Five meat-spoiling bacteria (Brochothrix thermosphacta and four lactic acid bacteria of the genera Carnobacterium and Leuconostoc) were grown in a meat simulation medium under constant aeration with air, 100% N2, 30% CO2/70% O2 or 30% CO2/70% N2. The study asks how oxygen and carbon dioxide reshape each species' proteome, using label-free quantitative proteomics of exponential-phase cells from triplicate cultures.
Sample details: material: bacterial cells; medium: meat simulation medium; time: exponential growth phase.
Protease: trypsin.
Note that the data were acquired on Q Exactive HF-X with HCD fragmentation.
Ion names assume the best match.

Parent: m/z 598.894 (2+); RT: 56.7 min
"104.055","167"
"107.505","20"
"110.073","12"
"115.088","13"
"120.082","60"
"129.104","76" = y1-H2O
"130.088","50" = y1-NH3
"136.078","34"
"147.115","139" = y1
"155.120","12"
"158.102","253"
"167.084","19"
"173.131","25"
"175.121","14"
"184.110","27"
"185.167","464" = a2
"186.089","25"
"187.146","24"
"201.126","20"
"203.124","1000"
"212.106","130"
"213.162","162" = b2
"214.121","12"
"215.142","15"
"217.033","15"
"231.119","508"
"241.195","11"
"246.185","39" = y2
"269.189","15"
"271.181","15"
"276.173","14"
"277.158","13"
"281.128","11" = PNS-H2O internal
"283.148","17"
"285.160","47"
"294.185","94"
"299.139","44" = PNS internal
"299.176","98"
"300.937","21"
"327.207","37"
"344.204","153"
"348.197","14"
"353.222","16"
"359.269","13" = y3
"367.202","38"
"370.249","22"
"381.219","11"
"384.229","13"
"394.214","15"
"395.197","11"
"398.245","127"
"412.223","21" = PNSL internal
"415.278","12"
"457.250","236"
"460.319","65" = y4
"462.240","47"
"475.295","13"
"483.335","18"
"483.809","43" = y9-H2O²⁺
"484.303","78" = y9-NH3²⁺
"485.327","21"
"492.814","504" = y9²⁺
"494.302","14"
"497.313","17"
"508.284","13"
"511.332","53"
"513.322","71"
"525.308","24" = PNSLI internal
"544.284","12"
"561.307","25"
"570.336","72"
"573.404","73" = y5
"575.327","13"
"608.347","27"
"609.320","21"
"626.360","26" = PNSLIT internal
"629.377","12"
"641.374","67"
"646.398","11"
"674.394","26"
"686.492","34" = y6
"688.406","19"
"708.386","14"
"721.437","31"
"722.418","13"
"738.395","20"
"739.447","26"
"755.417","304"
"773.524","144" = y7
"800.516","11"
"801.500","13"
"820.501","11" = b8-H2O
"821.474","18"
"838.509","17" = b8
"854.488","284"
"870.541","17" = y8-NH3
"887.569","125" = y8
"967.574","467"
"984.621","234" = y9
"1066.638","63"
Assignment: LVPNSLITLVK (confidence 99%)
Matched intensity: 31%; Bond coverage: 9 of 10; Order taken from the database: L1-V2